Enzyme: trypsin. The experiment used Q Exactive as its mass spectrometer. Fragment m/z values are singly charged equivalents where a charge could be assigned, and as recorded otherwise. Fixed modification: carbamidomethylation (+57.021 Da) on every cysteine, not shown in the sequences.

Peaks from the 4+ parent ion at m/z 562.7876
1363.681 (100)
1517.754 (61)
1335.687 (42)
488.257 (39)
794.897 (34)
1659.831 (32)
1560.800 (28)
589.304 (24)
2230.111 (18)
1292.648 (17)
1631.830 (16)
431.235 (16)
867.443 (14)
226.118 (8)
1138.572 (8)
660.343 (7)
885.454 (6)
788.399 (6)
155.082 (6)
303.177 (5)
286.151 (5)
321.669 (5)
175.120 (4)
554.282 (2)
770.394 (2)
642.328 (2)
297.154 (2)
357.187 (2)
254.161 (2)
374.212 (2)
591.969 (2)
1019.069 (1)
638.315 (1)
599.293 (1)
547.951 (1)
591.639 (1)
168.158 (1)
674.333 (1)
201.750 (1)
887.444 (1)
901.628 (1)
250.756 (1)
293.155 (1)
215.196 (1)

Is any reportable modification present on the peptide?
Modifications to report: none.

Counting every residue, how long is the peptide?
Number of residues: 23.

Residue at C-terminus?
Arginine (R)

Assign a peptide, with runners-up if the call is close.
RPETNQQRQPGAPGAATGGAGAR (99%)

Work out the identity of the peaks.
155.082  int PG
175.120  y1
226.118  int QP
254.161  b2
286.151  y3-17
297.154  int APGA
303.177  y3
321.669  y8-18^2+
357.187  y4-17
374.212  y4
431.235  y5
488.257  y6
589.304  y7
638.315  b11-17^2+
642.328  y8-18
660.343  y8
770.394  y10-18
788.399  y10
794.897  b15^2+
867.443  y11-18
885.454  y11
1138.572  b9
1292.648  b11
1335.687  a12
1363.681  b12
1517.754  b14
1631.830  a16
1659.831  b16

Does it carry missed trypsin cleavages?
The sequence shows 1: after R8.

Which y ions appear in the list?
y1, y3, y4, y5, y6, y7, y8, y10 and y11.

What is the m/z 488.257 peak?
mz=488.257; ion=y6; description=the last 6 residues (GGAGAR), charge 1+

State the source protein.
40S ribosomal protein S26 (NEMVEDRAFT_v1g177484, A7RG86), residues 104 to 126.